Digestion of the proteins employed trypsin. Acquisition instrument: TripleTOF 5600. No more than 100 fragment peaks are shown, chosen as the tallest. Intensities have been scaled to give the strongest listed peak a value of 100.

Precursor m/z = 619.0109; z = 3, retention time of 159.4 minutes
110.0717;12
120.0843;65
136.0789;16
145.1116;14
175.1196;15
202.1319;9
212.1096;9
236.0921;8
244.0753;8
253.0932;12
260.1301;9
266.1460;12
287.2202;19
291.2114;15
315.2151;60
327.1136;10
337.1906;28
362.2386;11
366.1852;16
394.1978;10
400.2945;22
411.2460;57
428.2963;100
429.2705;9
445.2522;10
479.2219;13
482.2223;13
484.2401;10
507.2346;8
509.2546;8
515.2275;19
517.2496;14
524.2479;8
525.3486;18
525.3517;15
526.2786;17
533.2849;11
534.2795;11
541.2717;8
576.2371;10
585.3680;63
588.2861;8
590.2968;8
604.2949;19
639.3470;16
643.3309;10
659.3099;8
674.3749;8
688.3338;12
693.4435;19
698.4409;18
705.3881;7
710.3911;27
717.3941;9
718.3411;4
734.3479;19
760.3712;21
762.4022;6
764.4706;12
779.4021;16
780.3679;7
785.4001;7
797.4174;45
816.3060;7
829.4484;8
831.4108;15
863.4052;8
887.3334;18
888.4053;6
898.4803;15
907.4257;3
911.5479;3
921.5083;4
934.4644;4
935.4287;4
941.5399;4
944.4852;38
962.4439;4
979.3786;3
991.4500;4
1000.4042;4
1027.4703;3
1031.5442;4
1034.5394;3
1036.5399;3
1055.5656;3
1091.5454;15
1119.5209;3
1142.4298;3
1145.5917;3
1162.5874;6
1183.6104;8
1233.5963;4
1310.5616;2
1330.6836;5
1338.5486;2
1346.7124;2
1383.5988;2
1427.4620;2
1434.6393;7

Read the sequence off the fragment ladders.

A precursor at m/z 619.0109 with charge 3+ means a neutral mass of 1854.011 Da.

With water plus a proton (19.018) as the starting point, the y ladder from the C-terminus reads:
y1 175.1196: +156.1018 = R
y3 411.2460: +236.1264 = perhaps H + V (order unknown)
y4 526.2786: +115.0326 = D
y5 639.3470: +113.0684 = L/I
y6 710.3911: +71.0441 = A
y7 797.4174: +87.0263 = S
y8 944.4852: +147.0678 = F
y9 1091.5454: +147.0602 = F
y10 1162.5874: +71.0420 = A
y12 1330.6836: +168.0962 = perhaps A + P (order unknown)
MH+ minus the last y ion: 524.33 = an unresolved gap

Start at 1.007 (a proton) and follow the b series from the N-terminus:
b1 202.1319: +201.1246 = G with the terminal +144.10
b2 315.2151: +113.0832 = L/I
b3 428.2963: +113.0812 = L/I
b4 525.3517: +97.0554 = P
b6 693.4435: +168.0918 = perhaps A + P (order unknown)
b7 764.4706: +71.0271 = A
b8 911.5479: +147.0773 = F

So far the sequence reads [+144.1021]-GLLP<gap 168.0918>AFFSALD<gap 236.1264>R, with masses in place of the unread parts. Any L could be I.

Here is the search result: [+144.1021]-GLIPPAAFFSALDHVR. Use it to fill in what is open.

Gap 168.0918 -> PA (168.090)
Gap 236.1264 -> HV (236.127)
Peptide mass: 1854.027 Da (calculated).

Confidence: 0.99
Annotated peaks:
* 175.1196 = y1+ +R
* 411.2460 = y3+ +HV
* 526.2786 = y4+ +D
* 639.3470 = y5+ +L
* 710.3911 = y6+ +A
* 797.4174 = y7+ +S
* 944.4852 = y8+ +F
* 1091.5454 = y9+ +F
* 1162.5874 = y10+ +A
* 1330.6836 = y12+ +PA
* 202.1319 = b1+ +[+144.1021]-G
* 315.2151 = b2+ +L
* 428.2963 = b3+ +I
* 525.3517 = b4+ +P
* 693.4435 = b6+ +PA
* 764.4706 = b7+ +A
* 911.5479 = b8+ +F
* 509.2546 = y4-NH3+
* 779.4021 = y7-H2O+
* 1145.5917 = y10-NH3+
* 762.4022 = y14-NH3++
* 287.2202 = a2+
* 110.0717 = imm H